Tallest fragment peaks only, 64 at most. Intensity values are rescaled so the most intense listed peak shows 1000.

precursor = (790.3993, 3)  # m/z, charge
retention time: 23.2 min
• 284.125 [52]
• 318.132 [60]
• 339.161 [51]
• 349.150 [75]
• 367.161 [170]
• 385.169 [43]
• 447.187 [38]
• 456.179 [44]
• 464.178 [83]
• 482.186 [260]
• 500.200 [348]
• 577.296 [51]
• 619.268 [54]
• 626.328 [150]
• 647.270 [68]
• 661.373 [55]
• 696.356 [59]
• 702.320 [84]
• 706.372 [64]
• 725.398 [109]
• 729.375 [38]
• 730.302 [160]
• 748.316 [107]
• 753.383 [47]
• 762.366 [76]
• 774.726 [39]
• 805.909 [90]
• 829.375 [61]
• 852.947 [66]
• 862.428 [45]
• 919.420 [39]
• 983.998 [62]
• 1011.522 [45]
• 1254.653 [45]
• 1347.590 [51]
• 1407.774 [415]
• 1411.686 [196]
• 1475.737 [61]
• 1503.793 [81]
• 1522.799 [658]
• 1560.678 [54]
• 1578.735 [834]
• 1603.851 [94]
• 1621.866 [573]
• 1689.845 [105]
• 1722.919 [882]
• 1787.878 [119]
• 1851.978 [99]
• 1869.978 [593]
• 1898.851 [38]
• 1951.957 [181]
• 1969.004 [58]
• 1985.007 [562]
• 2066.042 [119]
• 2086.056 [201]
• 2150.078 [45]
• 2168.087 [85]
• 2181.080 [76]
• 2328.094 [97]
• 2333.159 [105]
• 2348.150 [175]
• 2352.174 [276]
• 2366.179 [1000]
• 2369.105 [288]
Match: [-18.0106]-EATTDFTVDSRPLTQVGGDHIK
Confidence in the match: doubtful
Runners-up: n/a
Precursor neutral mass: 2368.176 Da
Fragment assignments:
626.328	y6
725.398	y7 +V
1407.774	y13
1522.799	y14 +D
1621.866	y15 +V
1722.919	y16 +T
1869.978	y17 +F
1985.007	y18 +D
2086.056	y19 +T
284.125	b3 +[-18.0106]-EAT
385.169	b4 +T
500.200	b5 +D
647.270	b6 +F
748.316	b7 +T
753.383	y14-NH3 2+
1603.851	y15-H2O
852.947	y16-H2O 2+
1851.978	y17-H2O
983.998	y18-H2O 2+
367.161	b4-H2O
482.186	b5-H2O
730.302	b7-H2O
829.375	b8-H2O
318.132	internal-TTD

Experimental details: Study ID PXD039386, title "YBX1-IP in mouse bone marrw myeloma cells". In terms of species, the sample is from Mus musculus. Recorded for this sample: material: bone marrow myeloma cells; treatment: immunoprecipitation with anti-YBX1 antibody; extract: YBX1 immunoprecipitate, in-gel trypsin digest. Digestion: trypsin. Measured on Q Exactive HF (CID).